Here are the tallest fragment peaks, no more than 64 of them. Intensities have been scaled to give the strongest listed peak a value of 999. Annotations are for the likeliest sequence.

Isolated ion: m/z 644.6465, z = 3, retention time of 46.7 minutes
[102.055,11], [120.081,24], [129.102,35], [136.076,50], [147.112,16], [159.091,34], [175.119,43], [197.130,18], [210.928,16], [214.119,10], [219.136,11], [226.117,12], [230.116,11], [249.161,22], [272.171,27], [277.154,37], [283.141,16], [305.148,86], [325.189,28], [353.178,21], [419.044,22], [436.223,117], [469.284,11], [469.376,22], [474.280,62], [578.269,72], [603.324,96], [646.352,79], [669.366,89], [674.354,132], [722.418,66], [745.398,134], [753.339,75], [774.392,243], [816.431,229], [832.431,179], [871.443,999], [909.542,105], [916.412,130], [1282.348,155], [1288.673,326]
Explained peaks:
175.12 y1
474.28 y3
603.32 y4
674.35 y5
745.40 y6
816.43 y7
578.27 y16^3+
916.41 b9
214.12 internal AAA
102.06 imm. E
159.09 imm. W
Candidates: {"KALAEC[+57.0215]AGDAEAAAEWLR": 0.90}
Calculated mass: 1930.9207 Da | Mass error: -1.6 ppm | Matched intensity: 25% | Cleavages seen: 8 of 17 | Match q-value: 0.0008

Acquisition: Sample from Chlamydomonas reinhardtii. Experimental condition: material: cells, membrane-enriched pellet; treatment: UV-B; time: 16 h; medium: High Salt Medium. The peptides result from digestion with trypsin. What were the spectra measured on? Q Exactive HF.